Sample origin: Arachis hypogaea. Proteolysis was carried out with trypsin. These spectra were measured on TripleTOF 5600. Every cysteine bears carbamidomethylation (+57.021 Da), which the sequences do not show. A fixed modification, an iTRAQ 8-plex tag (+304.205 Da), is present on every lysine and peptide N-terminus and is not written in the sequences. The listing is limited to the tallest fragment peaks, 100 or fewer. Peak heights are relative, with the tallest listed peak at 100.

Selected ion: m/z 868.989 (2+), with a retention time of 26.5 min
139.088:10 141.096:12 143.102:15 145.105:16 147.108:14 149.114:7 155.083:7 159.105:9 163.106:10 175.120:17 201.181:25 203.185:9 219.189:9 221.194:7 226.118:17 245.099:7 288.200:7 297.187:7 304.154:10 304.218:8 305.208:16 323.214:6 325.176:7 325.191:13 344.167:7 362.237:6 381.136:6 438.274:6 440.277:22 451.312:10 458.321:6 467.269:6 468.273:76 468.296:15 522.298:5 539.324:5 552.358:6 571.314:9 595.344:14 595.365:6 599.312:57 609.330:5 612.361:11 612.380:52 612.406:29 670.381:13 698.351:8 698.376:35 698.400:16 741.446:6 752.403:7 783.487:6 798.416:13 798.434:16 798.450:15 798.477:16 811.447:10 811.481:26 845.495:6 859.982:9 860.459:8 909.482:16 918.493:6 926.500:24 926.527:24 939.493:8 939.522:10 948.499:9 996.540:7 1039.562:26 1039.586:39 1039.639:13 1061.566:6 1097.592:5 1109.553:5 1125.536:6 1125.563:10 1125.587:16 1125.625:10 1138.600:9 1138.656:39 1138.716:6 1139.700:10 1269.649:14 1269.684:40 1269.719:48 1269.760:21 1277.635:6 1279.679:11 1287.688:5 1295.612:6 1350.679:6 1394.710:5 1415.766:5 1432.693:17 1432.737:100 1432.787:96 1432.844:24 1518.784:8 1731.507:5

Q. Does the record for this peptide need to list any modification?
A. No, none to report.

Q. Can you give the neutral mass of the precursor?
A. Neutral mass: 1735.963 Da; formula: (m/z − 1.00728) × 2.

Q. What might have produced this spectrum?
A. YMVIQGEPGAVIR
Confidence: high
Competing matches: none in contention

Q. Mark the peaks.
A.
* 175.120 = y1
* 226.118 = int PGA
* 288.200 = y2
* 440.277 = a1
* 468.273 = b1
* 571.314 = a2
* 595.365 = y6-NH3
* 599.312 = b2
* 612.380 = y6
* 670.381 = a3
* 698.376 = b3
* 798.450 = y8
* 811.481 = b4
* 859.982 = precursor-H2O(2+)
* 860.459 = precursor-NH3(2+)
* 909.482 = y9-NH3
* 926.500 = y9
* 939.522 = b5
* 996.540 = b6
* 1039.586 = y10
* 1097.592 = a7
* 1125.587 = b7
* 1138.656 = y11
* 1269.684 = y12
* 1279.679 = b9
* 1350.679 = b10
* 1432.737 = b11-NH3

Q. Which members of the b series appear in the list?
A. b1, b2, b3, b4, b5, b6, b7, b9 and b10.

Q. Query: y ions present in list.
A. y1, y2, y6, y8, y9, y10, y11 and y12.